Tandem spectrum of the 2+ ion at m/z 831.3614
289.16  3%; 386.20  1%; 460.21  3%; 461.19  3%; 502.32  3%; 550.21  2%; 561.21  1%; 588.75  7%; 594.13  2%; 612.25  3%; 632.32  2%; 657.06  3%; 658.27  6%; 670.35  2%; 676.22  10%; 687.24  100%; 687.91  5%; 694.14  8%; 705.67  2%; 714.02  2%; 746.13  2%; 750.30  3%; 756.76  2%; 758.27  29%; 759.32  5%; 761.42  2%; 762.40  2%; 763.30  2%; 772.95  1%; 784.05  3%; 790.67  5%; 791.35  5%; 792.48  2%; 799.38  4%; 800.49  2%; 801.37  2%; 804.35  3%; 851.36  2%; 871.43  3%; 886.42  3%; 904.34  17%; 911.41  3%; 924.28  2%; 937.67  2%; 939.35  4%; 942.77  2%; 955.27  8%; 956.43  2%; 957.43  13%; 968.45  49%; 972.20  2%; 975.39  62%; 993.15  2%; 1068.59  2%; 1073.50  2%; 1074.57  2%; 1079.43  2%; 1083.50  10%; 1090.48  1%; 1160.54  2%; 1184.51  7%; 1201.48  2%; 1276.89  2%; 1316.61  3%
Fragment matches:
mz,ion
289.16,y2 +NR
461.19,y4 +GD
687.24,y6 +PE
758.27,y7 +A
871.43,y8 +L
968.45,y9 +P
1083.50,y10 +D
1184.51,y11 +T
694.14,b6
791.35,b7 +P
904.34,b8 +L
975.39,b9 +A
1201.48,b11 +PE
750.30,y13-H2O++
460.21,b4-H2O
676.22,b6-H2O
886.42,b8-H2O
957.43,b9-H2O
792.48,b7 M+1
Suggested sequence: GSWM[Oxidation]TDPLAPEGDNR, very likely, 95%
Modifications: oxidation on M4; Precursor error: -4.1 ppm; Intensity explained: 73%; Bonds covered: 8 of 14; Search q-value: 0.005; Observed mass: 1660.708 Da; Cleavage: one end was not made by the enzyme; Order taken from the database: G1-M4, P10-E11, G12-D13, N14-R15

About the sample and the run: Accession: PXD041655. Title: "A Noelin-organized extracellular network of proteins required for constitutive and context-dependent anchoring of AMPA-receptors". Organisms in this study: Mus musculus and Rattus norvegicus. Peptides were produced with trypsin as the protease. The peptide ions were fragmented by CID. Fragment masses are of low resolution, good to about 0.5 m/z.